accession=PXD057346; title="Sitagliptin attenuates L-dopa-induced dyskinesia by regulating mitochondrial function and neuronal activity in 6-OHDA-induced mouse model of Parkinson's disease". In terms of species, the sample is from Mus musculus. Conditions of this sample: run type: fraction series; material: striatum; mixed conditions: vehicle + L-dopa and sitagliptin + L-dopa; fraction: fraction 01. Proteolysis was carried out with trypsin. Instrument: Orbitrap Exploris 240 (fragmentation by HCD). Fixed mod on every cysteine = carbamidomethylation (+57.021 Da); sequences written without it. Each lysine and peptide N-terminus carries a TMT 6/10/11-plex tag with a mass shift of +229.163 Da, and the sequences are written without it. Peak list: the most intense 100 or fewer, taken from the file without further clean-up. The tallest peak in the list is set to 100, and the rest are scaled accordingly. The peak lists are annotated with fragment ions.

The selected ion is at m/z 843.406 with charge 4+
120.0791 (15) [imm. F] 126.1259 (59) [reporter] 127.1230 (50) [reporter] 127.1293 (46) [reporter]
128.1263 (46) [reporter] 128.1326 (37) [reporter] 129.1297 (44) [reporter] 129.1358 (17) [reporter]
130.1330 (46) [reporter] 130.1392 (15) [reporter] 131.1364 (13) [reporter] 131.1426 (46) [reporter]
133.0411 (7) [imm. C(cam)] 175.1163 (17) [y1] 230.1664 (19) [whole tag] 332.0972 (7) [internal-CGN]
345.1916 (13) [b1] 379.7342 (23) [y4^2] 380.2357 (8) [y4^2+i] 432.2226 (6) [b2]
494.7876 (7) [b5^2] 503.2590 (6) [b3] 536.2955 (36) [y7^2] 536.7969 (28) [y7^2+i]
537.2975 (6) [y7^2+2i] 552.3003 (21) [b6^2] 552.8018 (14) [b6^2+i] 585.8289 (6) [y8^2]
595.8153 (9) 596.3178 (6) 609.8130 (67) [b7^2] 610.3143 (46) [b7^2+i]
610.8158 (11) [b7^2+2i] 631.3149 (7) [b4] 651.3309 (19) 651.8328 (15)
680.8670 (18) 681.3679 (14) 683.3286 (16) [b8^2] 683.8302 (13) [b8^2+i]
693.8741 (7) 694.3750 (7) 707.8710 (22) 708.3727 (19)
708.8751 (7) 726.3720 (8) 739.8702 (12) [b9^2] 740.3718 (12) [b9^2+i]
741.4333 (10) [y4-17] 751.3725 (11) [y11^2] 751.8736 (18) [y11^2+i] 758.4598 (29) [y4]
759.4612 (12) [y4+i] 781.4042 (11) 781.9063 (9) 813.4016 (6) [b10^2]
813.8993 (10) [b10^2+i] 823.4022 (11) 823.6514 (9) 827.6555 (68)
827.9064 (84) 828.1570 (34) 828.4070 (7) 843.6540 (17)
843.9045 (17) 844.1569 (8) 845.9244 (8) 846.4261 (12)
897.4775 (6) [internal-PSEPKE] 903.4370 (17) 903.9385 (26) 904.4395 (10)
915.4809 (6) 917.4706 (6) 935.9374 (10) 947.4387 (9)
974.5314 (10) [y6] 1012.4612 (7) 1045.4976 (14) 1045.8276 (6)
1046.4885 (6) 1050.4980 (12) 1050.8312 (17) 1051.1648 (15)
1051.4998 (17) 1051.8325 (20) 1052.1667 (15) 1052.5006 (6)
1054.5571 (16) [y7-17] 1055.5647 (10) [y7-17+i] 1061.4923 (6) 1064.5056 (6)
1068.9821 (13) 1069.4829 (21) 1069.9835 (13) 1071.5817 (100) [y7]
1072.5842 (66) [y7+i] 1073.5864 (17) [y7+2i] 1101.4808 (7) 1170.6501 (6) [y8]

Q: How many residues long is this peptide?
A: The peptide has 23 residues.

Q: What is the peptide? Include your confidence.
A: DSAQKDDM(ox)IFEDCGNVPSEPKER (firm, 99%)